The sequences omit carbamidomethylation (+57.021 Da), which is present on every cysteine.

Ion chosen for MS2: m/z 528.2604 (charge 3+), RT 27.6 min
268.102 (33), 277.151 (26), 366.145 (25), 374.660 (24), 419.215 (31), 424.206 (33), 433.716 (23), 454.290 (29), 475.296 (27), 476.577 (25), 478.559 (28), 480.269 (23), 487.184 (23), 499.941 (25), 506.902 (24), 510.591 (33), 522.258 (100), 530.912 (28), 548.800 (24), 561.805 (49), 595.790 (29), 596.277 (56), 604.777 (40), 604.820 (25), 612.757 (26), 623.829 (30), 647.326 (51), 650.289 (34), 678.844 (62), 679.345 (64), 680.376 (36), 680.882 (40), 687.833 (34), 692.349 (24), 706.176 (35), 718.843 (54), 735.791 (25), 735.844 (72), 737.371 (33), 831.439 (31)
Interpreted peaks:
m/z 831.439: y_7
m/z 480.269: y_8^2 +K
m/z 561.805: y_9^2 +Y
m/z 604.777: b_10^2
m/z 718.843: b_12^2 +LD
m/z 424.206: b_7-18^2
m/z 596.277: b_10-17^2
m/z 522.258: prec-18^3
Putative IDs:
  EAMEYKIDEVLDK (prob. 0.90)
PTMs: none
Elemental formula: C69H111N15O25S
Theoretical neutral mass: 1581.7596 Da
Precursor mass error: -0.2 ppm
Bonds covered: 5 of 12
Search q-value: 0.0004
Observed mass: 1581.759 Da
Stretches of unproven order: E1-E4, I7-V10, L11-D12

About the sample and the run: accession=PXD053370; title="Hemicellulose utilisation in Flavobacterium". The sample under study is from Flavobacterium sp. F52. Conditions of this sample: material: whole cells; medium: minimal A medium with glucose. Proteins were cut into peptides with trypsin. Instrument: Orbitrap Fusion.